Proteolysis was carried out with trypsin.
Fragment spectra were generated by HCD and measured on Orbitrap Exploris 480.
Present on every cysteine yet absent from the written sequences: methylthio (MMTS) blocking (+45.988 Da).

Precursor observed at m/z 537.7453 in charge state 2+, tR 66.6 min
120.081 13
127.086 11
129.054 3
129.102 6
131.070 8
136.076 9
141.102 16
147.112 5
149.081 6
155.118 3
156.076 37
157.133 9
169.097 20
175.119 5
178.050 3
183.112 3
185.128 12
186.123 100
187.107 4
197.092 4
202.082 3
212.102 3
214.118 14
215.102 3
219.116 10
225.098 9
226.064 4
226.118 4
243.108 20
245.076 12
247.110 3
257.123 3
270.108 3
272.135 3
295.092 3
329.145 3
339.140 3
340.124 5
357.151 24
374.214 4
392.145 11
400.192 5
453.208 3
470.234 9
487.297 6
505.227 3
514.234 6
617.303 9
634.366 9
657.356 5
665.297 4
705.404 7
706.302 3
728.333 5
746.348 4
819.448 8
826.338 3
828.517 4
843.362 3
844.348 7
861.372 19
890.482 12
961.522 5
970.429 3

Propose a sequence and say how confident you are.
NVDEFLNSH
Assignment confidence: 99%

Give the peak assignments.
{"a2": 186.123, "y1": 156.076, "y3": 357.151, "y2": 243.108, "y7": 861.372, "b2": 214.118, "Imm-F": 120.081, "int(DE)": 245.076, "int(DEF)": 392.145, "y2-H2O": 225.098, "y4": 470.234, "y5": 617.303, "y7-NH3": 844.348, "y3-NH3": 340.124, "y6-H2O": 728.333, "int(VD-CO)": 187.107, "y6": 746.348, "b2-NH3": 197.092, "int(DEFL)": 505.227, "y7-H2O": 843.362, "int(NS)": 202.082, "y3-H2O": 339.140, "int(VD)": 215.102, "y4-NH3": 453.208, "b3": 329.145}

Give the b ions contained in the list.
b2 and b3.

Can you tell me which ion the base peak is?
m/z: 186.123 | Ion: a2 | Description: the first 2 residues (NV), charge 1+, minus CO